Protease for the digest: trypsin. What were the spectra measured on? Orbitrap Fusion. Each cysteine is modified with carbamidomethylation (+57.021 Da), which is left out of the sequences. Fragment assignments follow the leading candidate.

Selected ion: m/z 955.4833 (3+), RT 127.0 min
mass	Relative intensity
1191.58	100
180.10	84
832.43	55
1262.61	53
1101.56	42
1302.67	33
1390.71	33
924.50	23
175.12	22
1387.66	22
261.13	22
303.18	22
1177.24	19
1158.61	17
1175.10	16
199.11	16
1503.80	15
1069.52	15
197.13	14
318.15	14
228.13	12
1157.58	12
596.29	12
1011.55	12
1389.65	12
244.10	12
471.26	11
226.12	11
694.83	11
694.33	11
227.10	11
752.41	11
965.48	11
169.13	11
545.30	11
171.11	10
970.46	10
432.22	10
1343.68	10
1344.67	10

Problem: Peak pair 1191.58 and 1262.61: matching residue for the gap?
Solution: The gap equals 71.03 and corresponds to alanine (A), which has a residue mass of 71.04.

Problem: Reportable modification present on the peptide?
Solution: Yes. On the peptide: oxidation on M2.

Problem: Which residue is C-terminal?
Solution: R = arginine.

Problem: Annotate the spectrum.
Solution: 175.12 [y1+], 303.18 [y2+], 432.22 [y3+], 545.30 [y4+], 1191.58 [y9+], 596.29 [y9++], 1262.61 [y10+], 1390.71 [y11+], 1503.80 [y12+], 752.41 [y12++], 1101.56 [y19++], 1175.10 [y20++], 1302.67 [y23++], 261.13 [b2+], 318.15 [b3+], 197.13 [b2-CH4SO+], 171.11 [internal GI], 199.11 [internal PT], 227.10 [internal PE], 228.13 [internal IN]

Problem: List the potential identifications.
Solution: LM[+15.9949]GPTFGGINLEDIKAPECFIIEQR
Confidence in the match: very strong, 99%

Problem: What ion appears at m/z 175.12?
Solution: The ion observed at m/z 175.12 is y1+. It represents the last residue (R), charge 1+.